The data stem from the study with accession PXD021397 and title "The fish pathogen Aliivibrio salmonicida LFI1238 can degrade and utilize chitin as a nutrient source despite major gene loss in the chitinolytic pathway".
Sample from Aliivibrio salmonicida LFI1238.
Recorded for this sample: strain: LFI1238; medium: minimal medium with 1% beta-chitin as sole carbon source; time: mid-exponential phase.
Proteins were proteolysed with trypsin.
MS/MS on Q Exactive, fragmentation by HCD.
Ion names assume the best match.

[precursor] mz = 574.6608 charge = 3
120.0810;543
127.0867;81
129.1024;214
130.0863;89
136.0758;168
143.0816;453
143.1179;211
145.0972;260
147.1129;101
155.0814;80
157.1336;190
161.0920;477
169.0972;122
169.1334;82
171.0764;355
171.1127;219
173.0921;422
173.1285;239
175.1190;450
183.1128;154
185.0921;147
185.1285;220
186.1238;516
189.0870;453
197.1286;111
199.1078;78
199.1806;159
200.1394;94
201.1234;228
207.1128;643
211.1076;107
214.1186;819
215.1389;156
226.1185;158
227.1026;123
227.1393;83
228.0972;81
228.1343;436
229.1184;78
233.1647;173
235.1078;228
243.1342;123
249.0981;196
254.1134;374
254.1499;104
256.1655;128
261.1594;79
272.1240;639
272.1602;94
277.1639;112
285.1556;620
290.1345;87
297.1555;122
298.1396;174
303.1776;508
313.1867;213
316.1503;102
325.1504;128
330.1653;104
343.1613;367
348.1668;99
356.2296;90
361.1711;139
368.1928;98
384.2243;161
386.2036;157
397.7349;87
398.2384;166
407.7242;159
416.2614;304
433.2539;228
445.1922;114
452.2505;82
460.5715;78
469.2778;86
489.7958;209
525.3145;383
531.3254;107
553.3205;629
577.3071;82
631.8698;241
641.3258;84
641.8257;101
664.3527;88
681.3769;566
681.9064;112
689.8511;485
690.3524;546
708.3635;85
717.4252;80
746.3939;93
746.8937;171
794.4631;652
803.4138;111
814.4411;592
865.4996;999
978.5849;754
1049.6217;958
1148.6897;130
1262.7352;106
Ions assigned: 175.12 [y1 +R], 303.18 [y3 +GA], 416.26 [y4 +L], 553.32 [y5 +H], 277.16 [y5++], 681.38 [y6 +Q], 794.46 [y7 +L], 397.73 [y7++], 865.50 [y8 +A], 433.25 [y8++], 978.58 [y9 +L], 489.80 [y9++], 1049.62 [y10 +A], 525.31 [y10++], 1148.69 [y11 +V], 1262.74 [y12 +N], 631.87 [y12++], 189.09 [b2 +ST], 290.13 [b3 +T], 361.17 [b4 +A], 664.35 [y6-NH3], 171.08 [b2-H2O], 272.12 [b3-H2O], 343.16 [b4-H2O], 161.09 [a2], 143.12 [internal AV-CO], 145.10 [internal TA-CO], 155.08 [internal TA-H2O], 157.13 [internal AL-CO], 171.11 [internal AV], 173.09 [internal TA], 185.13 [internal AL], 186.12 [internal VN-CO], 214.12 [internal VN], 254.15 [internal TAV-H2O], 256.17 [internal ALA], 272.16 [internal TAV], 285.16 [internal AVN], 313.19 [internal VNV], 384.22 [internal AVNV], 386.20 [internal TAVN], 398.24 [internal NVAL]
Match: STTAVNVALALQHLGAR (very strong)
Formula: C74H128N24O23; Theoretical neutral mass: 1720.9584 Da; Mass error: +1.2 ppm; Explained intensity: 59%; Bond coverage: 14 of 16; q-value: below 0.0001; From protein: Iron-sulfur cluster carrier protein (VSAL_I2227, B6EIY6); Location: 108-124; Species: Aliivibrio salmonicida; Neutral mass: 1720.961 Da; Residues the ladder does not order: S1-T2, G15-A16